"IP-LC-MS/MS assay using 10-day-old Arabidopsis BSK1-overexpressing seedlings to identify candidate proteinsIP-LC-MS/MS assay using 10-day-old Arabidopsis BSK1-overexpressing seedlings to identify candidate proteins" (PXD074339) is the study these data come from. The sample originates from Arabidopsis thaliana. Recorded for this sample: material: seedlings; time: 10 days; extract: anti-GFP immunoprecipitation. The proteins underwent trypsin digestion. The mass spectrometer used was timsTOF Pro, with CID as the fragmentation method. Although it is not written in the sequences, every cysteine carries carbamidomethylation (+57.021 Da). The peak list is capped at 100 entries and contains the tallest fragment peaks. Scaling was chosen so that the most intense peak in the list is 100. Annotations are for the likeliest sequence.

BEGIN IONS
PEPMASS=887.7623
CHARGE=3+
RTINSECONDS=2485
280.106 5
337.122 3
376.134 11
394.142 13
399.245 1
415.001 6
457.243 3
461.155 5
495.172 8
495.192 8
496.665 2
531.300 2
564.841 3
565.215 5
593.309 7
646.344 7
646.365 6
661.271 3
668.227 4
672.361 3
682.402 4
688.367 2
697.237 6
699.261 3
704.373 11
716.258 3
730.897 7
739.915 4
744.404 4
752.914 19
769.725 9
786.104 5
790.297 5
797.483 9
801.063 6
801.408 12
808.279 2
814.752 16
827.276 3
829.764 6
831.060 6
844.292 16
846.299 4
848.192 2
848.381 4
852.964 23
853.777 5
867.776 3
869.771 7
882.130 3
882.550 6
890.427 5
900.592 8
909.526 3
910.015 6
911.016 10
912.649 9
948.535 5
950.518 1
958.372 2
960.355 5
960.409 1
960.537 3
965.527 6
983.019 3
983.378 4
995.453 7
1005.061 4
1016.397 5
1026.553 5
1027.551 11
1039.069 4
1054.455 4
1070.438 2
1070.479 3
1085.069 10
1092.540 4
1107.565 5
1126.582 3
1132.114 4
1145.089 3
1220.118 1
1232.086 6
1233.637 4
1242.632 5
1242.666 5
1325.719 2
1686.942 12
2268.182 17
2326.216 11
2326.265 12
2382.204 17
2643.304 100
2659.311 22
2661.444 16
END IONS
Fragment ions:
y3 337.122
y4-H2O 376.134
y4 394.142
y5 495.192
b12²⁺ 646.344
internal PTLYNV 688.367
y7 697.237
b14-NH3²⁺ 744.404
b14²⁺ 752.914
y8 844.292
b16²⁺ 852.964
b17²⁺ 909.526
b18²⁺ 983.019
b19²⁺ 1026.553
y10 1070.438
b24-NH3²⁺ 1233.637
b16-H2O 1686.942
b21 2268.182
b23 2382.204
Peptide candidates:
  TVDKSTGKPTLYNVSLIM(ox)SDTGGTC (0.90)
PTMs: oxidation on M18
Calculated mass: 2660.2673 Da
Precursor mass error: -0.8 ppm
Intensity explained: 25%
Bonds covered: 11 of 24
Measured neutral mass: 2660.265 Da
Order not shown by the fragments: T1-Y12, N13-V14, T24-C25